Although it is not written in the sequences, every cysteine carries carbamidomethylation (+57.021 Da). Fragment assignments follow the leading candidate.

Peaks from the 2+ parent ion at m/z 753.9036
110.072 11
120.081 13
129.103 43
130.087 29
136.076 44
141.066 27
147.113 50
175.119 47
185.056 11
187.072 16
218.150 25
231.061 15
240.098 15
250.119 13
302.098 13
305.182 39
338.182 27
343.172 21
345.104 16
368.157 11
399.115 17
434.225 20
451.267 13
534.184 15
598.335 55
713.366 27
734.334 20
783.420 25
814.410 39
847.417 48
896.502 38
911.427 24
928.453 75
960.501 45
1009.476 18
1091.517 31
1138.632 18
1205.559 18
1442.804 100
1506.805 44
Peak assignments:
  147.113 y1
  218.150 y2
  305.182 y3
  434.225 y4
  343.172 b3
  734.334 b6
  847.417 b7
  960.501 b8
  129.103 y1-H2O
  130.087 y1-NH3
  783.420 b7-CH4SO
  896.502 b8-CH4SO
  1138.632 b10-CH4SO
  1506.805 parent
Call: RADMM(ox)LILIESAK (weak, 60%) or RADM(ox)MLILIESAK (weak, 40%)
The peaks do not settle the modification site.

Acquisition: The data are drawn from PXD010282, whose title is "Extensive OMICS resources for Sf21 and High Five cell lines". The study's record names Spodoptera frugiperda and Trichoplusia ni. The sample: strain: Sf21; material: cells; extract: tryptic peptides, high pH reversed-phase prefractionated; method: MaxQuant Andromeda peak list, HCD FTMS. The digest was prepared with trypsin. Processing: isotope clusters collapsed and converted to charge 1; other peaks left as measured.